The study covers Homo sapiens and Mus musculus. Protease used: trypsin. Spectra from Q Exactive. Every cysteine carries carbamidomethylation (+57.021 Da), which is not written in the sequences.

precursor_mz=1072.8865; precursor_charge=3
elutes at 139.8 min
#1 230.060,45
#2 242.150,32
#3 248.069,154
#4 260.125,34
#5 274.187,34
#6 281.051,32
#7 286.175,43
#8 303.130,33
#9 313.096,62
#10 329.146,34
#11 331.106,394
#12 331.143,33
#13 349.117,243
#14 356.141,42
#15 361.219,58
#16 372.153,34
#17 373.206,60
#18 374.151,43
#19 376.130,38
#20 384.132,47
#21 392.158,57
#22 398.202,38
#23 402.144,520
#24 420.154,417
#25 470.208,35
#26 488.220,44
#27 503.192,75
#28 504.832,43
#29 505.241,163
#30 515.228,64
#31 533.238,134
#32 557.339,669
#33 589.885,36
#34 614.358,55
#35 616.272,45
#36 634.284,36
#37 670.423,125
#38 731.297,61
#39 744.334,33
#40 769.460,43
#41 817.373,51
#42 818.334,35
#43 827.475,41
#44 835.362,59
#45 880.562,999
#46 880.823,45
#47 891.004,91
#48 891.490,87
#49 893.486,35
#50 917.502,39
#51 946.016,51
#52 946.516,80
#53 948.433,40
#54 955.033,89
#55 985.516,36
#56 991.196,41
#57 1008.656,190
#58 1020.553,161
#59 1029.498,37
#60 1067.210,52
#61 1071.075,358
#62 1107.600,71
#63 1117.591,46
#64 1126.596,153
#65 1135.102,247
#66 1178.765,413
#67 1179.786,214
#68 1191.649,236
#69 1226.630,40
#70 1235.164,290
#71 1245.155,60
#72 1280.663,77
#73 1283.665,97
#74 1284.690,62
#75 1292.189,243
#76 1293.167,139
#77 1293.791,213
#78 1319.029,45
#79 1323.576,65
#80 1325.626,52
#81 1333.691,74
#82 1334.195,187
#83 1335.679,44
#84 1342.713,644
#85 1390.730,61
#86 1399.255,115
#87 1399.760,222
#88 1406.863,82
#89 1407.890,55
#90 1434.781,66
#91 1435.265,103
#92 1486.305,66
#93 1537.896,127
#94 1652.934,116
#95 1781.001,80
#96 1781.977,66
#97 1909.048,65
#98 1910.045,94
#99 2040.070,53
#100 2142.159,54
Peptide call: CSTAITNSLQTMQQDMIDGLKPLLPVSVR 99%
PTMs: only the fixed ones
Chemical formula: C136H234N38O45S3
Explained intensity: 81%
Protein match: Mitofusin-2 (MFN2, O95140)
Protein positions: 482-510
Annotation:
m/z 230.060: b2-H2O
m/z 242.150: internal LQ
m/z 248.069: b2
m/z 260.125: internal STA
m/z 274.187: y2
m/z 286.175: internal TAI
m/z 303.130: internal TNS
m/z 331.106: b3-H2O
m/z 349.117: b3
m/z 361.219: y3
m/z 372.153: internal QQD
m/z 373.206: internal STAI
m/z 392.158: a4
m/z 402.144: b4-H2O
m/z 420.154: b4
m/z 488.220: internal QDMI
m/z 503.192: internal MQQD
m/z 504.832: y9²⁺
m/z 505.241: a5
m/z 515.228: b5-H2O
m/z 533.238: b5
m/z 557.339: y5
m/z 589.885: y11²⁺
m/z 616.272: b6-H2O
m/z 634.284: b6
m/z 670.423: y6
m/z 731.297: b7-NH3
m/z 769.460: y14²⁺
m/z 818.334: b8-NH3
m/z 835.362: b8
m/z 880.562: y8
m/z 891.004: y16²⁺
m/z 946.016: y17-H2O²⁺
m/z 946.516: y17-NH3²⁺
m/z 955.033: y17²⁺
m/z 1008.656: y9
m/z 1020.553: y18²⁺
m/z 1067.210: precursor-NH3³⁺
m/z 1071.075: y19²⁺
m/z 1126.596: y20-NH3²⁺
m/z 1135.102: y20²⁺
m/z 1178.765: y11
m/z 1191.649: y21²⁺
m/z 1235.164: y22²⁺
m/z 1283.665: y23-NH3²⁺
m/z 1292.189: y23²⁺
m/z 1293.791: y12
m/z 1333.691: y24-H2O²⁺
m/z 1334.195: y24-NH3²⁺
m/z 1342.713: y24²⁺
m/z 1390.730: y25-NH3²⁺
m/z 1399.255: y25²⁺
m/z 1399.760: y25²⁺ M+1
m/z 1406.863: y13
m/z 1434.781: y26²⁺
m/z 1537.896: y14
m/z 1652.934: y15
m/z 1781.001: y16
m/z 1909.048: y17
m/z 1910.045: y17 M+1